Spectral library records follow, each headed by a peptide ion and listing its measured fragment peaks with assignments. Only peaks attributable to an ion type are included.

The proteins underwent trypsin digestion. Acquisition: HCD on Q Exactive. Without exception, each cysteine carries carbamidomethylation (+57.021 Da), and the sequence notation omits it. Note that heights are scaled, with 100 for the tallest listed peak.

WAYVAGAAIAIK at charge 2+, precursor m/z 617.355
86.097 60 Imm-L/I
129.102 25 y1-H2O+
130.086 15 y1-NH3+
136.076 90 Imm-Y
147.113 29 y1+
157.133 6 internal-AI-CO
159.092 81 Imm-W
185.128 6 internal-AI
200.103 11 internal-AGA
228.134 6 internal-VAG
230.129 66 a2+
235.107 9 internal-AY
235.144 29 internal-YV-CO
256.165 6 internal-AAI
258.123 100 b2+
260.197 10 y2+
263.139 10 internal-YV
271.140 21 internal-AGAA
313.186 7 internal-GAAI
331.233 24 y3+
334.176 8 internal-AYV
421.186 31 b3+
444.317 11 y4+
515.354 6 y5+
586.392 6 y6+
643.413 24 y7+
714.450 41 y8+
813.519 21 y9+
976.581 19 y10+
1047.618 7 y11+
Assignment confidence: near certain

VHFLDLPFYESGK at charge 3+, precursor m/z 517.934
110.071 33 Imm-H
120.081 68 Imm-F
129.102 43 y1-H2O+
130.086 19 y1-NH3+
136.076 70 Imm-Y
147.113 28 y1+
186.123 8 y2-H2O+
187.107 11 y2-NH3+
201.123 35 internal-LD-CO
204.134 27 y2+
209.139 12 a2+
217.133 49 internal-PF-CO
229.118 11 internal-LD
233.164 18 internal-FL-CO
237.134 100 b2+
245.128 32 internal-PF
257.139 9 internal-HF-CO
261.159 9 internal-FL
265.118 10 internal-YE-CO
283.144 21 internal-FY-CO
285.134 17 internal-HF
291.166 87 y3+
293.112 14 internal-YE
311.138 11 internal-FY
376.186 14 internal-FLD
384.203 49 b3+
402.198 27 y4-H2O+
408.191 10 internal-PFY
414.199 48 y7++
420.208 31 y4+
497.286 11 b4+
513.245 28 internal-HFLD
537.234 10 internal-PFYE
583.271 92 y5+
612.313 83 b5+
697.402 16 a6+
725.397 54 b6+
730.339 69 y6+
827.392 38 y7+
Assignment confidence: near certain

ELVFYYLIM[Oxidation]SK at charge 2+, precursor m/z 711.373
102.055 12 a1+
104.053 7 Imm-M
120.081 100 Imm-F
129.102 34 y1-H2O+
130.086 11 y1-NH3+
136.076 72 Imm-Y
147.113 16 y1+
199.180 6 internal-LI-CO
215.139 77 a2+
219.149 14 internal-VF-CO
225.123 11 b2-H2O+
227.175 9 internal-LI
234.145 9 y2+
243.134 59 b2+
247.144 7 internal-VF
249.159 6 internal-YL-CO
277.155 8 internal-YL
283.144 10 internal-FY-CO
299.138 6 internal-YY-CO
311.139 10 internal-FY
317.182 11 y3-CH4SO+
324.191 10 b3-H2O+
327.134 8 internal-YY
342.201 9 b3+
381.179 18 y3+
430.266 8 y4-CH4SO+
440.218 5 internal-YYL
471.260 6 b4-H2O+
474.203 9 internal-FYY
494.264 14 y4+
543.350 5 y5-CH4SO+
587.285 6 internal-FYYL
607.347 7 y5+
706.411 9 y6-CH4SO+
770.409 17 y6+
869.472 9 y7-CH4SO+
933.473 10 y7+
1016.543 8 y8-CH4SO+
Assignment confidence: near certain

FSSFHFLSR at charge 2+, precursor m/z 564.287
86.097 12 Imm-L/I
110.071 37 Imm-H
112.087 3 Imm-R-NH3
120.081 100 Imm-F
158.092 4 y1-NH3+
175.119 15 y1+
207.113 33 a2+
217.097 15 b2-H2O+
233.164 4 internal-FL-CO
235.107 11 b2+
245.124 4 y2-NH3+
257.139 6 internal-FH-CO
261.159 1 internal-FL
262.151 10 y2+
285.134 14 internal-FH
304.129 17 b3-H2O+
322.140 2 b3+
330.184 40 y5++
354.155 3 internal-SFH-H2O
372.166 5 internal-SFH
375.234 16 y3+
403.718 8 y6++
432.201 2 internal-FHF
438.229 3 y7-H2O++
447.235 7 y7++
459.197 2 internal-SSFH
481.746 3 y8-H2O++
490.751 14 y8++
505.275 2 y4-NH3+
519.234 2 internal-SFHF
522.303 39 y4+
555.280 2 precursor-H2O++
578.272 3 a5+
606.267 3 b5+
642.335 2 y5-NH3+
659.361 28 y5+
806.432 7 y6+
893.461 11 y7+
980.493 6 y8+
Assignment confidence: near certain